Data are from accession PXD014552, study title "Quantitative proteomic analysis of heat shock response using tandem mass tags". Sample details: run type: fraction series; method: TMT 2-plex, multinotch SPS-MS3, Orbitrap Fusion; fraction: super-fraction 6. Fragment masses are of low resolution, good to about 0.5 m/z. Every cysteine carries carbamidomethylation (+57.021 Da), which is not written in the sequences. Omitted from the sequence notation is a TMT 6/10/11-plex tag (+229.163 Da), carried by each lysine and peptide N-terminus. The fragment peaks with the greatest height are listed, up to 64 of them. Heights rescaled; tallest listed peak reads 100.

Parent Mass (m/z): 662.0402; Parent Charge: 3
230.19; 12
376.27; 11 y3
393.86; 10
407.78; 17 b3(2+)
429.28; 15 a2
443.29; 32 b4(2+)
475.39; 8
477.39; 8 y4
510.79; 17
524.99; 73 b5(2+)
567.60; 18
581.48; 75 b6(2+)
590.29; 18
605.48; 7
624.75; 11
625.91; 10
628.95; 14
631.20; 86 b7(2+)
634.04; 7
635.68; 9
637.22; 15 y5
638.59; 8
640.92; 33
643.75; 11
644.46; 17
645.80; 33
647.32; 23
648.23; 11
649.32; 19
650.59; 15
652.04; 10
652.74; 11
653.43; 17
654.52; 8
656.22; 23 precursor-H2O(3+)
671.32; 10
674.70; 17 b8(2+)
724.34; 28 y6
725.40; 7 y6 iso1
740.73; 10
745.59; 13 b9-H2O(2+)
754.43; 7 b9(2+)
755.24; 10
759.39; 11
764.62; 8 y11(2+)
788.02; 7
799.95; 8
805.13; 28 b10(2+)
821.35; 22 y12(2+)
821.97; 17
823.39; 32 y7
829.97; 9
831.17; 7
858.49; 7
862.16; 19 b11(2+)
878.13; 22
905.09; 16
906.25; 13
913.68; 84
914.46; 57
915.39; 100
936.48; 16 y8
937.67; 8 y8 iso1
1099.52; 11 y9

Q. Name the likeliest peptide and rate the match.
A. INKAYLVSCTNSR
Assignment confidence: firm
Other contenders: none

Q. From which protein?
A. Homoaconitase, mitochondrial (LYS4, P49367), residues 332 to 344.

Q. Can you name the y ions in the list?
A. y3, y4, y5, y6, y7, y8, y9, y11 and y12.